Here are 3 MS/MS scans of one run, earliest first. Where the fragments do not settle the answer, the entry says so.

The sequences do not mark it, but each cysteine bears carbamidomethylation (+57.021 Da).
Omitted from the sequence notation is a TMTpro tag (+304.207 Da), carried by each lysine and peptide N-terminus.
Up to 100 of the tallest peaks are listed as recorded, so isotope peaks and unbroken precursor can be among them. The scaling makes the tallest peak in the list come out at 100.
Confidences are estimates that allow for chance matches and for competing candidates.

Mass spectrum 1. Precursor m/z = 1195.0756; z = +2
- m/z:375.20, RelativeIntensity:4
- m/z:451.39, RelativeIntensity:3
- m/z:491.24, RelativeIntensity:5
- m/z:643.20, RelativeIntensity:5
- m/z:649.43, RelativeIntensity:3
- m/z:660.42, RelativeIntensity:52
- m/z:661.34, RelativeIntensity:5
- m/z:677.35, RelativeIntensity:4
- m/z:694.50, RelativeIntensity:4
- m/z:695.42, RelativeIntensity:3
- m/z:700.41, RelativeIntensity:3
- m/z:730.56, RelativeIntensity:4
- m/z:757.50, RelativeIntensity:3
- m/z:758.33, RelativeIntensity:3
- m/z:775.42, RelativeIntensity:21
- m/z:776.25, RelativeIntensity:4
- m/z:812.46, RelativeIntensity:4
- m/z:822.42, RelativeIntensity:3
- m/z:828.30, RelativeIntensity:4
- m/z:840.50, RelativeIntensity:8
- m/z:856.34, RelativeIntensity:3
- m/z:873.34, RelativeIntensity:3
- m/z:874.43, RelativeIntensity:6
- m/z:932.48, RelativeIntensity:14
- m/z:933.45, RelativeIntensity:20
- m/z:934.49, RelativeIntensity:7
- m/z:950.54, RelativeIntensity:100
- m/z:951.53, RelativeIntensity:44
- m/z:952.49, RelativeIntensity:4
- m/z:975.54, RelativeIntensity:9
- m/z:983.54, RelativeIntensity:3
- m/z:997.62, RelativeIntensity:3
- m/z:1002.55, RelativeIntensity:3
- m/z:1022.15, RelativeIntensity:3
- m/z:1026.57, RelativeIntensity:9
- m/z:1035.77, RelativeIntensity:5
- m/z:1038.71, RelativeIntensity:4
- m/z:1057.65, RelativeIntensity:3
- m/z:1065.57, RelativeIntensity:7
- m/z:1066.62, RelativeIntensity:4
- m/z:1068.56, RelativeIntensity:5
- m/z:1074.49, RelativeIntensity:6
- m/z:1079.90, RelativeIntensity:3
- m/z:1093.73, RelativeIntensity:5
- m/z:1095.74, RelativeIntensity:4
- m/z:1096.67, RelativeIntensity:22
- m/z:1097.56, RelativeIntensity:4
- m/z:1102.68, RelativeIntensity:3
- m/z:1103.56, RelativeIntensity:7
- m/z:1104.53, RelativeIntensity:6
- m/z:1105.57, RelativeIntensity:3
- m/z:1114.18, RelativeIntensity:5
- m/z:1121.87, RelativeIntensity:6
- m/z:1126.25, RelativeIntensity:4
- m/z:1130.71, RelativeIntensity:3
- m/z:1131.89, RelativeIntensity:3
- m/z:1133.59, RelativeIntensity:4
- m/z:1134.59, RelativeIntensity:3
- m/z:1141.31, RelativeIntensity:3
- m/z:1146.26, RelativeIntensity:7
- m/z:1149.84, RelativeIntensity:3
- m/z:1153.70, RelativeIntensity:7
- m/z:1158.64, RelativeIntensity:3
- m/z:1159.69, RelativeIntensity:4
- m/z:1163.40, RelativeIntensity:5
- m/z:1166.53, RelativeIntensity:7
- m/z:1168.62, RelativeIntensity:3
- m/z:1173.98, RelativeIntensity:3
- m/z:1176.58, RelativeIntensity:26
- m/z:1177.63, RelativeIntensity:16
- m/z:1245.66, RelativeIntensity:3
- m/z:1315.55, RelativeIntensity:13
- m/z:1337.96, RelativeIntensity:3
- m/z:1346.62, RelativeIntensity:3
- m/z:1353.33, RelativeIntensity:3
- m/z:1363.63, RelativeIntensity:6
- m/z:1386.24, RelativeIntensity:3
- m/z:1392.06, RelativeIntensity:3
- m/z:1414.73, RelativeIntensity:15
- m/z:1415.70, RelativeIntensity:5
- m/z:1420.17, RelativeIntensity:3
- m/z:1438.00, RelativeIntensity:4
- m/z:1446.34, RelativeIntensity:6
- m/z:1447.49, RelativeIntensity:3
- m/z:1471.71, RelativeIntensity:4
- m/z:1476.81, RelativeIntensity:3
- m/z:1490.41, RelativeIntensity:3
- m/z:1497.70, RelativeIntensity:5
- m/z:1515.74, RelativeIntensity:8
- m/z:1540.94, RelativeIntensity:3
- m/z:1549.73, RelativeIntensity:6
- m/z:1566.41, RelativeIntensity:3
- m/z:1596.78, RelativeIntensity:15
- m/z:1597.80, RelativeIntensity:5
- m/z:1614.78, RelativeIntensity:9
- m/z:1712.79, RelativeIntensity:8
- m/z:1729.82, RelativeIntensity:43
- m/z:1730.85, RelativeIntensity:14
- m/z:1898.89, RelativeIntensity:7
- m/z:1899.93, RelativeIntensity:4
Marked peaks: [(375.20, "y3 +TVR"), (660.42, "y6 +GLD"), (775.42, "y7 +N(deam)"), (874.43, "y8 +V"), (975.54, "y9 +T"), (1363.63, "y12 +CEV"), (1549.73, "y13 +W"), (1898.89, "y16 +GEY"), (491.24, "b1 +W"), (677.35, "b3 +GE"), (840.50, "b4 +Y"), (1026.57, "b5 +W"), (1315.55, "b7 +CE"), (1414.73, "b8 +V"), (1515.74, "b9 +T"), (1614.78, "b10 +V"), (1729.82, "b11 +N(deam)"), (1899.93, "b13 +GL"), (757.50, "y7-H2O"), (1057.65, "y10-NH3"), (1346.62, "y12-NH3"), (822.42, "b4-H2O"), (1168.62, "b6-H2O"), (1497.70, "b9-H2O"), (1596.78, "b10-H2O"), (649.43, "a3"), (812.46, "a4"), (1158.64, "a6"), (661.34, "y6 isotope"), (776.25, "y7 isotope"), (1415.70, "b8 isotope"), (1597.80, "b10-H2O isotope"), (1730.85, "b11 isotope")]
Leading candidate: WGEYWCEVTVN(deam)GLDTVR (confidence 90%)
Share of listed intensity explained: 39%; Bond coverage: 11 of 16; Organism: Homo sapiens

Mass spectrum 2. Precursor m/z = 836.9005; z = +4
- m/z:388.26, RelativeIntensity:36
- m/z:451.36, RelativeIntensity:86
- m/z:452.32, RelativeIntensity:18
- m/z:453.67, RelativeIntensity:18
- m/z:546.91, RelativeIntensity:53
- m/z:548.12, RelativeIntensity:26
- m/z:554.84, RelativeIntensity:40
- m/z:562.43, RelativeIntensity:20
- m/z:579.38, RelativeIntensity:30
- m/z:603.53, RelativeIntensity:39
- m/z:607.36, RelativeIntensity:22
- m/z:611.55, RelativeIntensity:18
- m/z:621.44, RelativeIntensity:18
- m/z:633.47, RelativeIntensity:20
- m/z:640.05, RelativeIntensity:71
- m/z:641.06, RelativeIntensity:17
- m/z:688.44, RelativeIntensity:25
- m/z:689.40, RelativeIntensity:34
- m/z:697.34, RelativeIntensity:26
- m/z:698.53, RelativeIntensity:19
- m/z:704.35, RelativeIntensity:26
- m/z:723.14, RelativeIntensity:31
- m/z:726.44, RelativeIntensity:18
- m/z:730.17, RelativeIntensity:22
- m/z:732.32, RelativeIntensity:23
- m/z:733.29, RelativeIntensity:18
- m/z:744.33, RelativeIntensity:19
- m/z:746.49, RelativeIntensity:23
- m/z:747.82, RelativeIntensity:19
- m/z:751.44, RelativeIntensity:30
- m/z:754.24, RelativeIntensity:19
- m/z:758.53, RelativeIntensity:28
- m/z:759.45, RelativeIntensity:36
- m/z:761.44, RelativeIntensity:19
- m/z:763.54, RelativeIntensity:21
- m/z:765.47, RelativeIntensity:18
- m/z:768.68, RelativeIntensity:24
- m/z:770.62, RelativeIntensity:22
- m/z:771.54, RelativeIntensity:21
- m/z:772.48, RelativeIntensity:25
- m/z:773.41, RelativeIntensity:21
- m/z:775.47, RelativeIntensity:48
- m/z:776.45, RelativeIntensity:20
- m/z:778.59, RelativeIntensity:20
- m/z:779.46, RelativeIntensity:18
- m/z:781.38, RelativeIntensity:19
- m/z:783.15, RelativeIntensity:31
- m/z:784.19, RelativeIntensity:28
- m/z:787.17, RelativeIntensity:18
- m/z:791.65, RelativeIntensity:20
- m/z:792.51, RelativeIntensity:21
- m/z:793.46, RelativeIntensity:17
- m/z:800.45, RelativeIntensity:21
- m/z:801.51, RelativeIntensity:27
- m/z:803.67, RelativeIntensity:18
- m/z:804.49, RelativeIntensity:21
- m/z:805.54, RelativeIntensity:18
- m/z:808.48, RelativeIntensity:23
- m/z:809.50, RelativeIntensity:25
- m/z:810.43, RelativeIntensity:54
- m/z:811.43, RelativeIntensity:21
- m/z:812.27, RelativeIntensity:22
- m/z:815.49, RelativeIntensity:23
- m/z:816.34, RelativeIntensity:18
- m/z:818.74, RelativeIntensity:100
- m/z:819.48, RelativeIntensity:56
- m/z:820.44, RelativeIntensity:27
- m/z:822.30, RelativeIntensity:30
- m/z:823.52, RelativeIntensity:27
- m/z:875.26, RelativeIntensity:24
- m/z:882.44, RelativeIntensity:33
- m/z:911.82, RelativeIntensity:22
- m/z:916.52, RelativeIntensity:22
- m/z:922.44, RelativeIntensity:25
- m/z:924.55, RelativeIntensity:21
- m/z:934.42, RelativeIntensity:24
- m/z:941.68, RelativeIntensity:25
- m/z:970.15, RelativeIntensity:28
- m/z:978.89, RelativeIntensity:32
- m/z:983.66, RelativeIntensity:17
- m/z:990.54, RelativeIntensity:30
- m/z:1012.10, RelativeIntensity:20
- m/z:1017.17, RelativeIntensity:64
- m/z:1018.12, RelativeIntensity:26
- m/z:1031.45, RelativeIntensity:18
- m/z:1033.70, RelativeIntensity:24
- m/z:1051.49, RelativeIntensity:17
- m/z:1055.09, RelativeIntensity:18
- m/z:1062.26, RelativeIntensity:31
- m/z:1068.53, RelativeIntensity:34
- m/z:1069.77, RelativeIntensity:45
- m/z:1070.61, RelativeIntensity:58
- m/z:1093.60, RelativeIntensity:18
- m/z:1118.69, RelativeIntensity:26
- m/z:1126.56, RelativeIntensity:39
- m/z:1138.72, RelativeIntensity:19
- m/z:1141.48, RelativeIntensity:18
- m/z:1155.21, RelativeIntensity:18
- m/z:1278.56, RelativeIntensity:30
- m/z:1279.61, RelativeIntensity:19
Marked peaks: [(882.44, "y6"), (1068.53, "y8 +SV"), (1278.56, "y10 +PI"), (640.05, "y10 2+"), (1062.26, "y18 2+"), (1118.69, "y19 2+ +L"), (633.47, "b3 +EAQ"), (704.35, "b4 +A"), (775.47, "b5 +A"), (922.44, "b6 +M(ox)"), (1051.49, "b7 +E"), (818.74, "b13 2+"), (1033.70, "b17 2+"), (776.45, "b5 isotope"), (1279.61, "y10 isotope")]
Leading candidate: EAQAAM(ox)EGLN(deam)GQDLMGQPISVDWCFVR via the M+1 peak (confidence 55%)

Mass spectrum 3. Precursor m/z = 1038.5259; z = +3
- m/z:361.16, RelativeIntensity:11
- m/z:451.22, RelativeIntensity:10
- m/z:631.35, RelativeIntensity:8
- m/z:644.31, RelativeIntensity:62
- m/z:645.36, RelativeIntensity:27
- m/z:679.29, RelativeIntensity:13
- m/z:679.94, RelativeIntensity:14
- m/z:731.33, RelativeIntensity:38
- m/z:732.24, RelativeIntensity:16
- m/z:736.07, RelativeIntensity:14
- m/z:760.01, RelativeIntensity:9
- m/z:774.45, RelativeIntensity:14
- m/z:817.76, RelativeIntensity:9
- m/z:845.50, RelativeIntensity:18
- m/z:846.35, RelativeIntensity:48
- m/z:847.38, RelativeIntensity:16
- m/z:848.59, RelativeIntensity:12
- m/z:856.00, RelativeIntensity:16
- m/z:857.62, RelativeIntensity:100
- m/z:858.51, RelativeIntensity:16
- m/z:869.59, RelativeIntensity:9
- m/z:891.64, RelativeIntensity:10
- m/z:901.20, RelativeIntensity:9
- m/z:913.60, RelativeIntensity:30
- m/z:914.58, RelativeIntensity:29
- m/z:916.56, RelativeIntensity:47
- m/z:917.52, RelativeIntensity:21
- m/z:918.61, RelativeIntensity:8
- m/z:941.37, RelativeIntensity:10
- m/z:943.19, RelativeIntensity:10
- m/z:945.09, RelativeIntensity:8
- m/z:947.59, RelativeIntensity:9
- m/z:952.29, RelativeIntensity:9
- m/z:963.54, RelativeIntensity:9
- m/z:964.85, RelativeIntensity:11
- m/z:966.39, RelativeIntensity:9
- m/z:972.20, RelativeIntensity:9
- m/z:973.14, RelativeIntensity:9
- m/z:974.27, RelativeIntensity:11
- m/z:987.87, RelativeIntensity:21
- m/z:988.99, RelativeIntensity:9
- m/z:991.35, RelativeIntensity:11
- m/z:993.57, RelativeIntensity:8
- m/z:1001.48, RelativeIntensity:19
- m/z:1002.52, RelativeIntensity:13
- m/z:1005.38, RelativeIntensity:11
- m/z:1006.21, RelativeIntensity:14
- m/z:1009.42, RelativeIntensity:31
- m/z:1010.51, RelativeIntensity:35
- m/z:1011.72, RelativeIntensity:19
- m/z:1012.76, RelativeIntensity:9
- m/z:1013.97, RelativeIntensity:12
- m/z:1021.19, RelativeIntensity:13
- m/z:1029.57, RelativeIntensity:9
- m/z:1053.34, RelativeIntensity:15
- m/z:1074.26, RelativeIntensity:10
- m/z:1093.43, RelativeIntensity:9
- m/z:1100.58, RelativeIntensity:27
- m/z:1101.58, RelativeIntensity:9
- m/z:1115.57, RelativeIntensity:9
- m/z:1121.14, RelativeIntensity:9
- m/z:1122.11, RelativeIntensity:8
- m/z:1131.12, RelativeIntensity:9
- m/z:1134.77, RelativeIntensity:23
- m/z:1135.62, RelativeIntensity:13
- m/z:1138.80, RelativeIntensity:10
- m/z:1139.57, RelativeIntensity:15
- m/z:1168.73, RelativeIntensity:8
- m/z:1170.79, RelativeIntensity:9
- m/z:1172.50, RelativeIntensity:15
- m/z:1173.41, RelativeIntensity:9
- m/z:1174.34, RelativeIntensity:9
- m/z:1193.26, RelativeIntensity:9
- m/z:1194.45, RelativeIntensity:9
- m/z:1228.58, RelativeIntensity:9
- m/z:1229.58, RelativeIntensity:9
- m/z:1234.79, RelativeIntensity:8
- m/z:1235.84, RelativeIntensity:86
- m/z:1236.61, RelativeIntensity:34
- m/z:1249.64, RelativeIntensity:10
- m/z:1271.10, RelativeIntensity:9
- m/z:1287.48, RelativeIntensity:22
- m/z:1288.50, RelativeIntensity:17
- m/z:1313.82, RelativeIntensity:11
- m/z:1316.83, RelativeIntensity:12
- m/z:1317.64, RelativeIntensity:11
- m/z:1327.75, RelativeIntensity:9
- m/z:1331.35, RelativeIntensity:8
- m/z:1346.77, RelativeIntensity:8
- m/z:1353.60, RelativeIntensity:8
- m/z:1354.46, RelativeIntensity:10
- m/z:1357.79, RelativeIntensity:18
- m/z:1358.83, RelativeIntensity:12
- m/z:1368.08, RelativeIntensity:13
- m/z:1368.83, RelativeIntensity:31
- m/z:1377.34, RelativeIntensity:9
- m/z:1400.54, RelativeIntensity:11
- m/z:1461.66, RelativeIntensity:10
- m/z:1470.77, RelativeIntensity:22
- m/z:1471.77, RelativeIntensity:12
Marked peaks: [(361.16, "y3 +N(deam)AR"), (644.31, "y6 +PSV"), (731.33, "y7 +S"), (846.35, "y8 +D"), (1009.42, "y9 +Y"), (1172.50, "y10 +Y"), (1287.48, "y11 +D"), (1400.54, "y12 +L"), (1170.79, "y21 2+"), (774.45, "b4"), (845.50, "b5 +A"), (916.56, "b6 +A"), (1029.57, "b7 +I"), (1100.58, "b8 +A"), (1357.79, "b10 +QE"), (1470.77, "b11 +L"), (857.62, "b13 2+ +NE"), (1235.84, "b19 2+"), (1327.75, "b21 2+ +PS"), (1377.34, "b22 2+ +V"), (1346.77, "y24-H2O 2+"), (645.36, "y6 isotope"), (732.24, "y7 isotope"), (847.38, "y8 isotope"), (917.52, "b6 isotope"), (1101.58, "b8 isotope"), (1173.41, "y10 isotope"), (1288.50, "y11 isotope"), (1358.83, "b10 isotope"), (1471.77, "b11 isotope")]
Leading candidate: VEQIAAIAQELNELDYYDSPSVN(deam)AR (confidence 90%)
Share of listed intensity explained: 46%; Bond coverage: 16 of 24; Organism: Homo sapiens

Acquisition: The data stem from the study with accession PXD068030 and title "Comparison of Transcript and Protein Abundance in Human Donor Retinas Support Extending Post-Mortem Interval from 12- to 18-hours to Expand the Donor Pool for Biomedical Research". This one is from Homo sapiens. Sample conditions: material: retina (macular punch inferior to fovea); mixed in multiplex: post-mortem interval 12 h and 18 h, 7 donors; fraction: high pH fraction 24% acetonitrile. Protease for the digest: trypsin. MS/MS on Orbitrap Eclipse, fragmentation by CID. Fragments were measured at unit resolution, so match them within 0.5 m/z.